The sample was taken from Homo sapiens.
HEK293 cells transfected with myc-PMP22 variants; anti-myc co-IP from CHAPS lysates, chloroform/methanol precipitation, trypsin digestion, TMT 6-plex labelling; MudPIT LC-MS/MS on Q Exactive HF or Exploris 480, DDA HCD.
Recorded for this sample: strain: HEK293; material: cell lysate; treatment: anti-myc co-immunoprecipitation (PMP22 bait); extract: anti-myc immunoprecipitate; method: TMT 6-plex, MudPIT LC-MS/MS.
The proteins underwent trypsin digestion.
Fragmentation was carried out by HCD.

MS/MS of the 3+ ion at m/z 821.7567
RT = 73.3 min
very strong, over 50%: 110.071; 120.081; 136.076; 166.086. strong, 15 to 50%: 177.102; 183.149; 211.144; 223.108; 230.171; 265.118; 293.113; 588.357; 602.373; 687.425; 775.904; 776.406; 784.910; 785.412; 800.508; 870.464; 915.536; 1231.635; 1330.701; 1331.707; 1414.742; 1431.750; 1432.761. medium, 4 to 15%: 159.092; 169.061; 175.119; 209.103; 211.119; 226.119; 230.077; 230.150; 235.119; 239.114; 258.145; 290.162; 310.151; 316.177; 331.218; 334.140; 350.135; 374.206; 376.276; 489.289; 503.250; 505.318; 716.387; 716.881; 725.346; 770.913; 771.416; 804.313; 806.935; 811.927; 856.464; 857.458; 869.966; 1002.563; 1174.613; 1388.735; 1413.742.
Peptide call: [+229.1629]-TTGVVLDSGDGVTHAVPIYEGF
Estimated probability: 99%
Elemental formula: C108[13C]4H172N25[15N]O36
Calculated mass: 2462.2532 Da
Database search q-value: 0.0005
Neutral mass: 2462.248 Da
Termini: one end was not made by the enzyme
Stretches of unproven order: T2-G3, G9-D10, A15-V16, P17-E20
Assigned peaks: 110.071 Imm-H; 120.081 Imm-F; 136.076 Imm-Y; 166.086 y1; 183.149 int. PI-CO; 209.103 int. HA; 211.119 int. TH-CO; 211.144 int. PI; 223.108 y2; 230.077 int. GDG; 230.171 whole tag; 239.114 int. TH; 258.145 int. TGV; 265.118 int. YE-CO; 293.113 int. YE; 310.151 int. THA; 331.218 b1; 334.140 y3-H2O; 350.135 int. YEG; 374.206 int. PIY; 489.289 b3; 503.250 int. PIYE; 588.357 b4; 687.425 b5; 725.346 y6; 775.904 b14-H2O++; 776.406 b14-H2O++ isotope; 784.910 b14++; 785.412 b14++ isotope; 800.508 b6; 869.966 b16++; 915.536 b7; 1002.563 b8; 1174.613 b10; 1231.635 b11; 1330.701 b12; 1331.707 b12 isotope; 1413.742 b13-H2O; 1414.742 b13-H2O isotope; 1431.750 b13; 1432.761 b13 isotope